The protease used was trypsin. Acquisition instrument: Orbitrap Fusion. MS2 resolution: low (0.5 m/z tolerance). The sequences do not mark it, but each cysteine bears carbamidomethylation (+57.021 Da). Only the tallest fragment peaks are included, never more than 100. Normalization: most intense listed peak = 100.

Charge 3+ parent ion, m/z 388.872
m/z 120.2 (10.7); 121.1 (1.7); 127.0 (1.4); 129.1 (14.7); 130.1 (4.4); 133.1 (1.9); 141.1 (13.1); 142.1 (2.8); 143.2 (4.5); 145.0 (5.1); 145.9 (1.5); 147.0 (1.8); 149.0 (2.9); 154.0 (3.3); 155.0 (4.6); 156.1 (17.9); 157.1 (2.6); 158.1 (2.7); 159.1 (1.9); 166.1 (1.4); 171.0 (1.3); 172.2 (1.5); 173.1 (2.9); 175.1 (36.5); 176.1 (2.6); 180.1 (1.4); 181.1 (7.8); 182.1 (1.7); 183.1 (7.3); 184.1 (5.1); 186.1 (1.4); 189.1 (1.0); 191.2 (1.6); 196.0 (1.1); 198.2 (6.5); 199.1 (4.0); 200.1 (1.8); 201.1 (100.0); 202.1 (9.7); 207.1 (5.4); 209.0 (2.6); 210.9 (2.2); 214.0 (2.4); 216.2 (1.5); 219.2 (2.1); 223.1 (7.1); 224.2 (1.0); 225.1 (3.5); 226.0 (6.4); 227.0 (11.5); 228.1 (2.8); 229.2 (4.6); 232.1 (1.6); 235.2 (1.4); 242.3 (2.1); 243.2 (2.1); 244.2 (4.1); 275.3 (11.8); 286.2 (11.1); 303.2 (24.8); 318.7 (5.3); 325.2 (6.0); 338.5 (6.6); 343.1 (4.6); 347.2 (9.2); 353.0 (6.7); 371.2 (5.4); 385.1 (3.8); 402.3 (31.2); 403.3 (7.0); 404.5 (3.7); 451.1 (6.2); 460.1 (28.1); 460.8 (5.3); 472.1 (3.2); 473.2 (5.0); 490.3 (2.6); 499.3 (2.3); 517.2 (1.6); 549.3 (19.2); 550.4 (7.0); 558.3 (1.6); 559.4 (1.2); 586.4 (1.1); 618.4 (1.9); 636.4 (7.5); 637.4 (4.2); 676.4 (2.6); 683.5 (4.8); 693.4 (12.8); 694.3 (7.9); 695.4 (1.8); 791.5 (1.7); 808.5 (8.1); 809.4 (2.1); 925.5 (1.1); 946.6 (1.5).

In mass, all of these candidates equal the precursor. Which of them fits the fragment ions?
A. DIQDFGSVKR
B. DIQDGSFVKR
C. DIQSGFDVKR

Option B.

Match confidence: 99%
Peaks accounted for: y1 +R = 175.1; y2 +K = 303.2; y3 +V = 402.3; y4 +F = 549.3; y4 2+ = 275.3; y5 +S = 636.4; y6 +G = 693.4; y6 2+ = 347.2; y7 +D = 808.5; b2 +DI = 229.2; b4 +QD = 472.1; y1-NH3 = 158.1; y2-NH3 = 286.2; a2 = 201.1; imm(F) = 120.2; y3 13C = 403.3; y4 13C = 550.4; y7 13C = 809.4